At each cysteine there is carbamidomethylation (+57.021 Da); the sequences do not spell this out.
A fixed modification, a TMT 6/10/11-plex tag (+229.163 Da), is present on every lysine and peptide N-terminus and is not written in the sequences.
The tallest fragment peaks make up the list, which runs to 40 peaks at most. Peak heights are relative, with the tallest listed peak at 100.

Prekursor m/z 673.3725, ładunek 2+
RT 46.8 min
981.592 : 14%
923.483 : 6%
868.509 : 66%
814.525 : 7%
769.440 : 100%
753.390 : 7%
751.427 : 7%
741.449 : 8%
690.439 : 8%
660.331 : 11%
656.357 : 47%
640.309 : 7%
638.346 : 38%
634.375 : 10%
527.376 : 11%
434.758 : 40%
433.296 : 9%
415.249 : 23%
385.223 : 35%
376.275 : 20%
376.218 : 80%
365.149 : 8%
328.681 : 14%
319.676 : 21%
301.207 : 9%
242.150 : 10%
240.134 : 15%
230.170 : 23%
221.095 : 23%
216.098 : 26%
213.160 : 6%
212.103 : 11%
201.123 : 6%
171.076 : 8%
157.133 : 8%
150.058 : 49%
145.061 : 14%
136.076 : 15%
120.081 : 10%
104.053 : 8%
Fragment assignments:
y1+ +M	150.06
y2+ +A	221.10
y4+ +SG	365.15
b1+ +A	301.21
b2+ +N	415.25
b5+ +PGS	656.36
b6+ +L	769.44
b7+ +V	868.51
b8+ +L	981.59
b5-H2O+	638.35
b6-H2O+	751.43
a6+	741.45
int GS	145.06
int SL	201.12
int NP	212.10
int LV	213.16
int SGA	216.10
imm. M	104.05
cleaved tag	230.17
Suggested sequence: ANPGSLVLSGAM
Estimated confidence: confident
Close rivals: none close
Mods: only the fixed ones; Elemental formula: C55[13C]4H101N14[15N]O18S; Precursor error: +2.2 ppm; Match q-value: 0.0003; Residues the ladder does not order: P3-S5, S9-G10

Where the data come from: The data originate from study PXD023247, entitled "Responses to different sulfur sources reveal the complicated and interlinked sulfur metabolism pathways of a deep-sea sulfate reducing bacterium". Sample species: Oceanidesulfovibrio marinus. Enzymatic digestion was performed using trypsin. Setup: Q Exactive Plus, HCD.